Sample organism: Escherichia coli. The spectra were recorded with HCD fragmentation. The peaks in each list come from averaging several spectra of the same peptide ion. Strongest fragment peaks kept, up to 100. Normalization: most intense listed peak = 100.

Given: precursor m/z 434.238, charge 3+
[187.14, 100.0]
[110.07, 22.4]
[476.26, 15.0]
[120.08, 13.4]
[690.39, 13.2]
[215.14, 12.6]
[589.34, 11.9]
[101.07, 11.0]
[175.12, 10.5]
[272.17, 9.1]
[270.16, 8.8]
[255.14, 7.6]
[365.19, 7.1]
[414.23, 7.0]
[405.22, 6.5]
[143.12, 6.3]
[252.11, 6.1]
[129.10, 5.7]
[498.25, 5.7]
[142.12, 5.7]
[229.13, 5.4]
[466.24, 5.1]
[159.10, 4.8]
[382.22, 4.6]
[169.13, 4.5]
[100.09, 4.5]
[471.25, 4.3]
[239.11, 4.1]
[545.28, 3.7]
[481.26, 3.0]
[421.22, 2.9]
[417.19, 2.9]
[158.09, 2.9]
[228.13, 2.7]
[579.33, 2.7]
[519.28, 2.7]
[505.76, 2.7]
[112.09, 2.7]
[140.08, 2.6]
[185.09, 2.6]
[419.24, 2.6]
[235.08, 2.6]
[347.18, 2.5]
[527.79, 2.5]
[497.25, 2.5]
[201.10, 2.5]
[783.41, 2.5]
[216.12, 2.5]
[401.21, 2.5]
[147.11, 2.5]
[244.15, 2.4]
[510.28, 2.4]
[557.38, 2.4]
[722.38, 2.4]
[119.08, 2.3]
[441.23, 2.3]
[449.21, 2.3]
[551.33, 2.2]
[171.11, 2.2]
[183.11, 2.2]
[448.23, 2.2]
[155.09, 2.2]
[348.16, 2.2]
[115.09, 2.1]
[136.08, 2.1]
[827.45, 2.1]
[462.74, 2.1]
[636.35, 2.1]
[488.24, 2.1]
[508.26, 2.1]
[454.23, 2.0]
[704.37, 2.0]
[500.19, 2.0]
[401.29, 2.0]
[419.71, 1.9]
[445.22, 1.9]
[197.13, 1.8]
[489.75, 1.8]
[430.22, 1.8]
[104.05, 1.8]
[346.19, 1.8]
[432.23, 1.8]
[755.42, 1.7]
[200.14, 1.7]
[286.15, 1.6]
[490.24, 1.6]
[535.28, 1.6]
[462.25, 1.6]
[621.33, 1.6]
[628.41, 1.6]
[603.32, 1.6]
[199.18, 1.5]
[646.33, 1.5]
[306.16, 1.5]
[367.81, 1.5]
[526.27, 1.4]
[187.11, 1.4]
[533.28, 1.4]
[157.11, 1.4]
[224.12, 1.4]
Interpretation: TIL(+31.99)NHTLGFPR - 0.80 / TII(+31.99)NHTLGFPR - 0.15
Annotated peaks (first sequence): 175.12 (y1+ +R); 272.17 (y2+ +P); 419.24 (y3+ +F); 476.26 (y4+ +G); 589.34 (y5+ +L); 690.39 (y6+ +T); 827.45 (y7+ +H); 414.23 (y7++); 471.25 (y8++ +N); 215.14 (b2+ +TI); 306.16 (b5++ +L(+31.99)NH); 157.11 (y1-H2O+); 158.09 (y1-NH3+); 255.14 (y2-NH3+); 405.22 (y7-H2O++); 462.25 (y8-H2O++); 462.74 (y8-NH3++); 535.28 (y9-NH3++); 197.13 (b2-H2O+); 187.14 (a2+); 143.12 (LG-CO internal); 171.11 (LG internal); 224.12 (NH-CO internal); 239.11 (HT internal); 252.11 (NH internal); 466.24 (NHTL internal); 110.07 (imm(H)); 112.09 (imm(R-NH3)); 120.08 (imm(F))